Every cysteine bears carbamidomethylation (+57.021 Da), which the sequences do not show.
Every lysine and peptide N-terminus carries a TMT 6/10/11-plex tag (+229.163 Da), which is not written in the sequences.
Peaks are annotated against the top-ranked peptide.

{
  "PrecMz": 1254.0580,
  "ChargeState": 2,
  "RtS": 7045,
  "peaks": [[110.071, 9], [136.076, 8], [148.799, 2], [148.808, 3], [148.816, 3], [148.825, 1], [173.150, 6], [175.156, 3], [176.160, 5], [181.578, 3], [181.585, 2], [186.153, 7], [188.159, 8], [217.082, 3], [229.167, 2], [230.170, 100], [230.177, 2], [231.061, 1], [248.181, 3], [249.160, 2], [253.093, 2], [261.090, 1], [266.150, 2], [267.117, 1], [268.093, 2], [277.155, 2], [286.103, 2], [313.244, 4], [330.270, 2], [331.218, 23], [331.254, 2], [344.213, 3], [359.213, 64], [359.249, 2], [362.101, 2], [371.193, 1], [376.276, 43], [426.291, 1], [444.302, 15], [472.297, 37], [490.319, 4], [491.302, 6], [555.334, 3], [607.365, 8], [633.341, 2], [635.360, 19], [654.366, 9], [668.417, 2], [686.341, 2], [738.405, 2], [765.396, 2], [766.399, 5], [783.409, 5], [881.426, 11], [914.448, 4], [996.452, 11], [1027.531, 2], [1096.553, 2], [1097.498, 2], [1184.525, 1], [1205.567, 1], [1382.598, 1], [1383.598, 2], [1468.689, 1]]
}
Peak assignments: 376.28: y1; 491.30: y2; 654.37: y3; 783.41: y4; 914.45: y5; 1027.53: y6; 359.21: b1; 472.30: b2; 635.36: b3; 766.40: b4; 881.43: b5; 996.45: b6; 1097.50: b7; 1184.53: b8; 359.25: y1-NH3; 765.40: y4-H2O; 1096.55: y7-H3PO4; 1382.60: b10-H3PO4; 331.22: a1; 444.30: a2; 607.37: a3; 738.41: a4; 217.08: internal-DT; 231.06: internal-DD; 249.16: internal-LY-CO; 261.09: internal-ME; 277.16: internal-LY; 362.10: internal-MDD; 136.08: immonium Y; 230.17: cleaved tag; 1383.60: b10-H3PO4 isotope
Best hit: ELYMDDTSES(+79.97)LMEYDK (prob. 0.95)
Modifications: phosphorylation on S10 | Elemental formula: C99[13C]8H166N19[15N]2O41PS2 | Explained intensity: 80% | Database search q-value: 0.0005 | Organism: Plasmodium falciparum | Stretches of unproven order: E9-S10

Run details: The sample was prepared from Plasmodium falciparum 3D7. The proteins were cleaved with trypsin. MS instrument: Orbitrap Eclipse | fragmentation: HCD.